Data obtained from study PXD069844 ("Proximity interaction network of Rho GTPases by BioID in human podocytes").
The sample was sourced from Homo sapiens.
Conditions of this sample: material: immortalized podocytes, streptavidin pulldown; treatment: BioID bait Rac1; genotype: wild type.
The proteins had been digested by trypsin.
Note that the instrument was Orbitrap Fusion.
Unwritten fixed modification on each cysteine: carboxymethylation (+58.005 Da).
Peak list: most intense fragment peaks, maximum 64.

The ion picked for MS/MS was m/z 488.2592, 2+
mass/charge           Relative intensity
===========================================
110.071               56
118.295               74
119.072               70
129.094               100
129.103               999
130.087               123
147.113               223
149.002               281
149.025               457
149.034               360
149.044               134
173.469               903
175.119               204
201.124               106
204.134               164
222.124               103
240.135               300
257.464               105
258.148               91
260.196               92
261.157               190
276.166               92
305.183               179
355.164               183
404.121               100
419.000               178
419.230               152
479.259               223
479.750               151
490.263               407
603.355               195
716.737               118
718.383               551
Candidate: EKDLANTGK [0.99]
PTMs: none | Theoretical neutral mass: 974.5033 Da | Explained intensity: 51% | Cleavages seen: 7 of 8 | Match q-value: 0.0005 | Protein: Kinectin (KTN1, Q86UP2) | Neutral mass: 974.504 Da | Residues whose order the peaks leave open: E1-K2
Fragment matches:
129.103,y1-H2O
718.383,y7
490.263,y5
240.135,b2-H2O
147.113,y1
479.259,prec-H2O++
603.355,y6
355.164,b3-H2O
305.183,y3
204.134,y2
419.230,y4
479.750,prec-NH3++
130.087,y1-NH3
258.148,b2